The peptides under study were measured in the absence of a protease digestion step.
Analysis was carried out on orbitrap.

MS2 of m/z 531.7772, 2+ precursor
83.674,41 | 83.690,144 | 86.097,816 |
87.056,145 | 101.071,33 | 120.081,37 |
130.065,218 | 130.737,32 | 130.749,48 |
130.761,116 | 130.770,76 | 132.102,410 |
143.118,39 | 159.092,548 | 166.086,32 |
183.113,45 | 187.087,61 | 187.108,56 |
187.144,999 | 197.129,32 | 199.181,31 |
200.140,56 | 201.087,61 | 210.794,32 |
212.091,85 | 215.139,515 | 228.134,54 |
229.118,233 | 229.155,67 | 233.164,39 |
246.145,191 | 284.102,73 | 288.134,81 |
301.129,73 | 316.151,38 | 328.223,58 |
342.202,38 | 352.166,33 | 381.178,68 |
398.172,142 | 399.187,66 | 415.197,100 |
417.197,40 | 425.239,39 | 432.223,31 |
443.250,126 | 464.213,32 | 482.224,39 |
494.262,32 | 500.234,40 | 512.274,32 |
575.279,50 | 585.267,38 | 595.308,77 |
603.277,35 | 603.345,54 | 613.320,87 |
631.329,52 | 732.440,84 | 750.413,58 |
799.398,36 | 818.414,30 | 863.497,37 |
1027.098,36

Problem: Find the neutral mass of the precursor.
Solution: With 1.00728 as the proton mass, (m/z − 1.00728) × 2 = 1061.540 Da.

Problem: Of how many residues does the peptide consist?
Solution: It contains 9 residues.

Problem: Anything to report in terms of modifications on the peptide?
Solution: Negative.

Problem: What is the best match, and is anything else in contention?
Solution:
#1 TLLDSTWNL (prob. 0.99)

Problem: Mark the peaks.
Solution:
187.144,a2
86.097,imm. L/I
159.092,imm. W
215.139,b2
132.102,y1
229.118,y2-NH3
246.145,y2
87.056,imm. N
443.250,b4
415.197,y3-NH3
613.320,b6-H2O
288.134,int TW
301.129,int WN
328.223,b3
228.134,y2-H2O
631.329,b6
417.197,int LDST
425.239,b4-H2O
316.151,int LDS
342.202,int LLD
799.398,b7-H2O
603.277,y5-NH3
197.129,b2-H2O
512.274,b5-H2O
432.223,y3